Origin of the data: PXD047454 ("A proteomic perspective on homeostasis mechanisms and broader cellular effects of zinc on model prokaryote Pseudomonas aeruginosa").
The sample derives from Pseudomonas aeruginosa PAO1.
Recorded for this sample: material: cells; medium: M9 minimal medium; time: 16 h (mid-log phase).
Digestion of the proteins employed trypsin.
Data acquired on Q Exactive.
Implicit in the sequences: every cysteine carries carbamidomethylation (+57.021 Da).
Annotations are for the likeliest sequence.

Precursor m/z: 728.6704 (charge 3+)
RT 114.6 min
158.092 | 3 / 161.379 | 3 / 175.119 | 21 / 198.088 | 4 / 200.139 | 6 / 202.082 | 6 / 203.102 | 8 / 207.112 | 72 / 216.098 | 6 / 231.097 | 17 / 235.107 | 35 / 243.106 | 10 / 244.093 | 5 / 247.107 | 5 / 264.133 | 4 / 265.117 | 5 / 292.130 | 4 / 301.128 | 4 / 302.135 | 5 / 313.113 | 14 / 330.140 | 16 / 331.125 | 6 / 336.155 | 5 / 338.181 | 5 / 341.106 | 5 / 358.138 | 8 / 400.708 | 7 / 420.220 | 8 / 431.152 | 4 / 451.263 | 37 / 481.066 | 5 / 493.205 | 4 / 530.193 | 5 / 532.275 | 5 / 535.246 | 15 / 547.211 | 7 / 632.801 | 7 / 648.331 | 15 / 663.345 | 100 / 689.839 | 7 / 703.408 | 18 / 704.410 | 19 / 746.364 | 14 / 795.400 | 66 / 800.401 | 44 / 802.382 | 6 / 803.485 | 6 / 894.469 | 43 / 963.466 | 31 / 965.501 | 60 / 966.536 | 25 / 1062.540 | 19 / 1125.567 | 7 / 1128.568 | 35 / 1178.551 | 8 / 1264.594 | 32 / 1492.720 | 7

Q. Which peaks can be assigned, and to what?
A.
158.092,y1-NH3
175.119,y1
198.088,int TN-H2O
207.112,a2
216.098,int TN
235.107,b2
244.093,int DQ
247.107,int YT-H2O
265.117,int YT
301.128,int YH
302.135,int SDV
313.113,int TND-H2O
331.125,int TND
336.155,b3
338.181,y2
358.138,int NDQ
400.708,y6^2+
451.263,y3
547.211,b5-H2O
632.801,y10^2+
663.345,y5
746.364,y12^2+
800.401,y6
963.466,y7
1062.540,y8
1264.594,y10

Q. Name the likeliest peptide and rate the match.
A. AYTNDQNLSDVYHPDLYR - 99%

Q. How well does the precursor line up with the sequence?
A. Theory gives m/z 728.6713; the error is then -1.2 ppm.